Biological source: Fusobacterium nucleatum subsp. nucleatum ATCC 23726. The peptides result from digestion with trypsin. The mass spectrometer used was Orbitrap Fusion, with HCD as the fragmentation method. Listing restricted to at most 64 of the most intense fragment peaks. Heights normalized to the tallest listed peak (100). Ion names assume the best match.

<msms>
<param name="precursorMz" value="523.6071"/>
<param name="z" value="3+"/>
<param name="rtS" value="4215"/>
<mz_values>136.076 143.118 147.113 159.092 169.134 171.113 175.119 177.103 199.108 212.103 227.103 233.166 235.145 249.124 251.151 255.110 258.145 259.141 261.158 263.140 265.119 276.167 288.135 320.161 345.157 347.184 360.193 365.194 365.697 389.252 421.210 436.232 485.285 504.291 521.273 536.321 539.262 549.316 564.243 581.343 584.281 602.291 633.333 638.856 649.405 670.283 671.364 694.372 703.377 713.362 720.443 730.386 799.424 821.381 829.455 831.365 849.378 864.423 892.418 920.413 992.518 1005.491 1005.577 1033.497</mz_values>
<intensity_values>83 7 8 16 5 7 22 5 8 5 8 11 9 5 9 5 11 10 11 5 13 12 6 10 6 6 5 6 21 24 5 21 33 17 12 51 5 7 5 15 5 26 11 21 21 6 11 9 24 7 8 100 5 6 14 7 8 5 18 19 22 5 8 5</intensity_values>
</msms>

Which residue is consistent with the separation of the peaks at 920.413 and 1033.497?
Taking the difference yields 113.084, in agreement with leucine or isoleucine (L/I), residue mass 113.084.

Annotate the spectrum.
175.119: y1 +R | 276.167: y2 +T | 389.252: y3 +I | 536.321: y4 +F | 649.405: y5 +L | 720.443: y6 +A | 1005.577: y9 +PST | 581.343: y10^2 +R | 638.856: y11^2 +D | 703.377: y12^2 +E | 564.243: b4 | 849.378: b7 +PST | 920.413: b8 +A | 1033.497: b9 +L | 259.141: y2-NH3 | 694.372: y12-H2O^2 | 831.365: b7-H2O | 265.119: a2 | 821.381: a7 | 892.418: a8 | 233.166: int. LF-CO | 261.158: int. LF | 136.076: imm(Y)

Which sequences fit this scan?
YEDRPSTALFITR (almost certain)

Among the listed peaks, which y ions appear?
y1, y2, y3, y4, y5, y6, y9, y10, y11 and y12.

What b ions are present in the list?
b4, b7, b8 and b9.